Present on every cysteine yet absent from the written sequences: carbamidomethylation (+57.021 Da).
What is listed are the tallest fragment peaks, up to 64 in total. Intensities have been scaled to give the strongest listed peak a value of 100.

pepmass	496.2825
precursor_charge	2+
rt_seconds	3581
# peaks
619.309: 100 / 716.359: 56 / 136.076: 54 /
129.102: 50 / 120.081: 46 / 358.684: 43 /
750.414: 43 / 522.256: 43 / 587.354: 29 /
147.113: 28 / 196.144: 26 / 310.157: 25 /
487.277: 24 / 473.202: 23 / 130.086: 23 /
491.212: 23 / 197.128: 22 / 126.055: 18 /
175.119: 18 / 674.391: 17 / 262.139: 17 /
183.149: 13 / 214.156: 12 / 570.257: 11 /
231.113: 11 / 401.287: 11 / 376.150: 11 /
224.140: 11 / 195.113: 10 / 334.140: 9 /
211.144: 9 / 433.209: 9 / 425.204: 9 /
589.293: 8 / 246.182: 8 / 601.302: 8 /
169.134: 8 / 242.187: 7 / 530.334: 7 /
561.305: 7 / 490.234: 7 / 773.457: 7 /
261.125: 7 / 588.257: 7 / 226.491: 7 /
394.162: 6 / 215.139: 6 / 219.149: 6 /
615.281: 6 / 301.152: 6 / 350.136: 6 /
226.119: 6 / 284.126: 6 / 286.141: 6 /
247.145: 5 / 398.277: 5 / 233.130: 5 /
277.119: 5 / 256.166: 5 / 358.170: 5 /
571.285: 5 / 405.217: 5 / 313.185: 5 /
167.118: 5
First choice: QLYGELLR
Estimated confidence: 98%
PTMs: none | Calculated monoisotopic mass: 990.5498 Da | Precursor mass error: +0.6 ppm | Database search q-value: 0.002
Peak labels: 136.076 -> imm. Y, 175.119 -> y1, 214.156 -> a2, 224.140 -> b2-H2O, 350.136 -> internal YGE, 401.287 -> y3, 405.217 -> b3, 487.277 -> parent-H2O++, 530.334 -> y4, 587.354 -> y5, 750.414 -> y6

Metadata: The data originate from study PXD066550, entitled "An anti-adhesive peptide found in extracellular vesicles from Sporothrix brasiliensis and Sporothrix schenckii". Sampled organism(s): Sporothrix sp. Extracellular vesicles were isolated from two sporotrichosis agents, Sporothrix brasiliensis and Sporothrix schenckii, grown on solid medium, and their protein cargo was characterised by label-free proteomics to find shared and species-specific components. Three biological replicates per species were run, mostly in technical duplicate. The enzyme used for digestion was trypsin. Spectra were recorded on Orbitrap Exploris 480 using HCD fragmentation.